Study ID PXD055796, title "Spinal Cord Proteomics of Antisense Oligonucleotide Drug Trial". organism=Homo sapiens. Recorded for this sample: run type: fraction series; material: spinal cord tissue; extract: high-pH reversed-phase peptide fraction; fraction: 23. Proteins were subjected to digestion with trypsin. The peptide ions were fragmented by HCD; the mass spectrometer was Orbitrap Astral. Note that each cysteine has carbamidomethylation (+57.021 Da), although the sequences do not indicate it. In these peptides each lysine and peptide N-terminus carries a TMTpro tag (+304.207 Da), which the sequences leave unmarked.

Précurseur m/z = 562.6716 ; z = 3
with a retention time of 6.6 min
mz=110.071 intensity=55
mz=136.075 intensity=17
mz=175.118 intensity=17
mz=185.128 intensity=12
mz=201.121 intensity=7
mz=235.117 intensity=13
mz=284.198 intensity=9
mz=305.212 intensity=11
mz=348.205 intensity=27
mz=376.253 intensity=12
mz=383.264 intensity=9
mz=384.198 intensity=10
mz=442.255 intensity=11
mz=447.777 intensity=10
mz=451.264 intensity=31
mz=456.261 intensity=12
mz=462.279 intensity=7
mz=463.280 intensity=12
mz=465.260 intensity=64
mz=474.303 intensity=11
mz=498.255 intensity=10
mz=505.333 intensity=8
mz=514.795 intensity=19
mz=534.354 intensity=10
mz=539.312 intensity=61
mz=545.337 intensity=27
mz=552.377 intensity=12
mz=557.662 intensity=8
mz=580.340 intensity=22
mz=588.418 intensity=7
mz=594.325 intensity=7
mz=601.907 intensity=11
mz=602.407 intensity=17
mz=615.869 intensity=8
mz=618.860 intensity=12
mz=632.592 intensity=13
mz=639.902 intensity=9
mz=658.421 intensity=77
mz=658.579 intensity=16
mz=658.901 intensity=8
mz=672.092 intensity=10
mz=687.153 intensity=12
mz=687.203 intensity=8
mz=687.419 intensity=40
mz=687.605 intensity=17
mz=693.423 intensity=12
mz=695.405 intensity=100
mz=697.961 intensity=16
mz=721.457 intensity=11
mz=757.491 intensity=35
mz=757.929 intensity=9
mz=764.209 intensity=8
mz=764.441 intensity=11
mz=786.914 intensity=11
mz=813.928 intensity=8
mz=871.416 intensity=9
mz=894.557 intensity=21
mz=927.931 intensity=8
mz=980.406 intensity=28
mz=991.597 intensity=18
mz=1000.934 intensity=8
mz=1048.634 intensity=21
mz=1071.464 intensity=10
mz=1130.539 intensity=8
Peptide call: AYVGPHVLAVVTR
Estimated confidence: confident
Runners-up: none close
Modified residues: only the fixed ones
Calculated mass: 1684.9949 Da
Mass error: -1.2 ppm
Intensity explained: 55%
Bond coverage: 10 of 12
Taxon: Homo sapiens
Order not shown by the fragments: V10-T12
Peak assignments:
ion	m/z
H immonium	110.07
Y immonium	136.08
y1	175.12
internal LA	185.13
internal VT	201.12
internal PH	235.12
internal VLA	284.20
tag ion	305.21
b1	376.25
internal VLAV	383.26
y8++	447.78
b6-H2O++	456.26
b6++	465.26
y4	474.30
b7++	514.80
b2	539.31
y5	545.34
y6	658.42
b4	695.41
y7	757.49
y8	894.56
y9	991.60
y10	1048.63